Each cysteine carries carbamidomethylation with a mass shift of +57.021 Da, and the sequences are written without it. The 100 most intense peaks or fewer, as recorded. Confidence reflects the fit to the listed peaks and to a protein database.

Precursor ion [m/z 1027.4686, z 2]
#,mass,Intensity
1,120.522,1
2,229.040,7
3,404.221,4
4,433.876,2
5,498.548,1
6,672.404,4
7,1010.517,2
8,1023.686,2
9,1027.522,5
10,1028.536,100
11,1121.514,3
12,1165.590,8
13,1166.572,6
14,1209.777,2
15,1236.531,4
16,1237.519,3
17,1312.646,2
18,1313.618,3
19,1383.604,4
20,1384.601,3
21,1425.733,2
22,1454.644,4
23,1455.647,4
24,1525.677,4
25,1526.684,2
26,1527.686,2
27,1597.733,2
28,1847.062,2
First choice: LGASEAAAFDSDESEAVGATR - 90%
Chemical formula: C84H132N24O36
Calculated mass: 2052.9236 Da
Share of listed intensity explained: 17%
Backbone bonds with an ion: 6 of 20
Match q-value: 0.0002
Protein match: Protein KIBRA (WWC1, Q8IX03)
Position in protein: 641-661
Protein's organism: Homo sapiens
Marked peaks:
404.221: y4
1121.514: y11
1236.531: y12
1383.604: y13
1384.601: y13 isotope
1454.644: y14
1455.647: y14 isotope
1525.677: y15
1526.684: y15 isotope
1527.686: y15 2nd isotope

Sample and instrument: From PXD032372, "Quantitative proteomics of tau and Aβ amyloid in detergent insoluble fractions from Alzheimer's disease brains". Organism: Homo sapiens. The sample: material: frontal cortex; clinical group: Alzheimer's disease. Protease for the digest: trypsin. The mass spectrometer used was Orbitrap Eclipse, with HCD as the fragmentation method.